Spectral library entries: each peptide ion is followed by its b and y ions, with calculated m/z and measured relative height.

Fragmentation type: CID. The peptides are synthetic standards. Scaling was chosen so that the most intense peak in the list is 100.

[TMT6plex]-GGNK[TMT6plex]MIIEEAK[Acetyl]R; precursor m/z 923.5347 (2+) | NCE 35
344.213	12	b2+
345.224	1	y2+
516.281	2	y8++
545.304	18	y4+
674.347	76	y5+
715.908	5	b9++
751.426	1	b10++
787.431	61	y6+
815.514	3	b4+
836.479	3	b11++
900.515	17	y7+
1031.555	4	y8+
1059.639	100	b6+
1172.723	68	b7+
1301.765	21	b8+
1501.845	3	b10+
1502.856	21	y10+
1671.950	9	b11+

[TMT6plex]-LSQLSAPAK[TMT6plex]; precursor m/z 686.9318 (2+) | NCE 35
343.254	19	b1+
376.276	36	y1+
430.286	14	b2+
447.313	7	y2+
544.366	100	y3+
558.345	64	b3+
615.403	30	y4+
671.429	46	b4+
702.435	44	y5+
758.461	35	b5+
815.519	26	y6+
829.498	48	b6+
926.551	6	b7+
943.577	11	y7+
997.588	11	b8+
1030.609	36	y8+

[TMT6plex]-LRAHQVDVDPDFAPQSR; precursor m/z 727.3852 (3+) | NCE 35
354.229	2	b4++
418.259	5	b5++
459.227	4	y8++
467.793	4	b6++
487.262	4	y4+
516.741	4	y9++
525.306	46	b7++
558.299	4	y5+
566.275	2	y10++
570.393	1	b3+
574.841	7	b8++
623.789	6	y11++
632.354	100	b9++
673.323	2	y12++
680.880	2	b10++
705.368	32	y6+
707.451	4	b4+
738.394	13	b11++
811.928	2	b12++
820.395	1	y7+
847.447	6	b13++
917.448	56	y8+
919.451	3	y16++
1003.518	3	b16++
1032.474	3	y9+
1049.605	2	b7+
1131.543	6	y10+
1246.570	2	y11+
1263.701	2	b9+